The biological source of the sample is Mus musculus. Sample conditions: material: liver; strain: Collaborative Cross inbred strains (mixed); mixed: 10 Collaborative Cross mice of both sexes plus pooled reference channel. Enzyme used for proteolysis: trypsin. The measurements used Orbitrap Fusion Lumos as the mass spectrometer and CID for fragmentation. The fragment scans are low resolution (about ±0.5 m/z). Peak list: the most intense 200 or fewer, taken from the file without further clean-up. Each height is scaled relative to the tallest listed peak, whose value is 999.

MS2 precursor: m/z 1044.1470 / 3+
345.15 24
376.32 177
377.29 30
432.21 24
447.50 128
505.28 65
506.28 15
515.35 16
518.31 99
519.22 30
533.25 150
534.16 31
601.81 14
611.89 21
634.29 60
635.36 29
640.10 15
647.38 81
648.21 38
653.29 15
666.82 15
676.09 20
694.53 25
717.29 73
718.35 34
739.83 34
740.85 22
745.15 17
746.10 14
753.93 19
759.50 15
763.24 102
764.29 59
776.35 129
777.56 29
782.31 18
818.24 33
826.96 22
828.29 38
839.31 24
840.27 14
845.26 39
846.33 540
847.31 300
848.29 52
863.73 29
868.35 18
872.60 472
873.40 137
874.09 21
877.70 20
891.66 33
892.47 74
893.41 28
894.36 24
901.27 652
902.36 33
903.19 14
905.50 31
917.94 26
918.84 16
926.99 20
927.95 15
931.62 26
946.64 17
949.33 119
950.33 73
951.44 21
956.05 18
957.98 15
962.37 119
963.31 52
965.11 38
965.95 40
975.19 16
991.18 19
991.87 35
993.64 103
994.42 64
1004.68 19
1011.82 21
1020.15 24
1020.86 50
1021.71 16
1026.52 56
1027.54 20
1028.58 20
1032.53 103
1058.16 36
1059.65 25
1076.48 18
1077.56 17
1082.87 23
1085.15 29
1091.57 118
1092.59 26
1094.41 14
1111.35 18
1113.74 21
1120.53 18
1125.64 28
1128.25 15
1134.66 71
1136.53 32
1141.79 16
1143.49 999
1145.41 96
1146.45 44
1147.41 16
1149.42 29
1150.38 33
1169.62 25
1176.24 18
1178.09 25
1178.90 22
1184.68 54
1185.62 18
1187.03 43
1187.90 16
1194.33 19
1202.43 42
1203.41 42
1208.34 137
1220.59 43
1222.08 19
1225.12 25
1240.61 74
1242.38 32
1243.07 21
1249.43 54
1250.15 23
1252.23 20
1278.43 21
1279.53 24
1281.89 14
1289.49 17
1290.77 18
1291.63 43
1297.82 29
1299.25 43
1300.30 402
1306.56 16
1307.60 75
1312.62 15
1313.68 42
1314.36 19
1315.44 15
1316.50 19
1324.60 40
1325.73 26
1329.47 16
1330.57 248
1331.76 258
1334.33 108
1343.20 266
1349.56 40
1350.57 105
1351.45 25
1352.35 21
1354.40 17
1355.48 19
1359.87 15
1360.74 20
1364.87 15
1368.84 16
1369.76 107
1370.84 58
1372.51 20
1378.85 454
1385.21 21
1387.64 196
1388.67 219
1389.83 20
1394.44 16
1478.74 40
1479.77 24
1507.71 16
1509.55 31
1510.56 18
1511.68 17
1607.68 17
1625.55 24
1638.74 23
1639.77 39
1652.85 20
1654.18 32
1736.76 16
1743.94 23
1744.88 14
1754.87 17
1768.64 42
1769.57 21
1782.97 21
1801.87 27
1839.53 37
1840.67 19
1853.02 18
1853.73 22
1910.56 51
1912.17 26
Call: (tmt)-N(deam)STPSEPDSGQGPPAEEEEGEEEAAK(tmt)
Assignment confidence: high, 95%
Modified residues: a TMT 6/10/11-plex tag on the N-terminus, deamidation on N1 and a TMT 6/10/11-plex tag on K26 | Error: +1.3 ppm | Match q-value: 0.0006 | Species: Mus musculus | Order taken from the database: P4-S5, P7-S9, P13-A15
Peak labels:
- 376.32: y1
- 518.31: y3
- 647.38: y4
- 776.35: y5
- 905.50: y6
- 962.37: y7
- 1091.57: y8
- 1220.59: y9
- 1349.56: y10
- 1478.74: y11
- 872.60: y14++
- 901.27: y15++
- 993.64: y17++
- 1143.49: y20++
- 1350.57: y24++
- 345.15: b1
- 432.21: b2
- 533.25: b3
- 717.29: b5
- 846.33: b6
- 1145.41: b9
- 1202.43: b10
- 1330.57: b11
- 1387.64: b12
- 1652.85: b15
- 505.28: a3
- 377.29: y1 isotope
- 519.22: y3 isotope
- 534.16: b3 isotope
- 648.21: y4 isotope
- 718.35: b5 isotope
- 847.31: b6 isotope
- 963.31: y7 isotope
- 1092.59: y8 isotope
- 1146.45: b9 isotope
- 1479.77: y11 isotope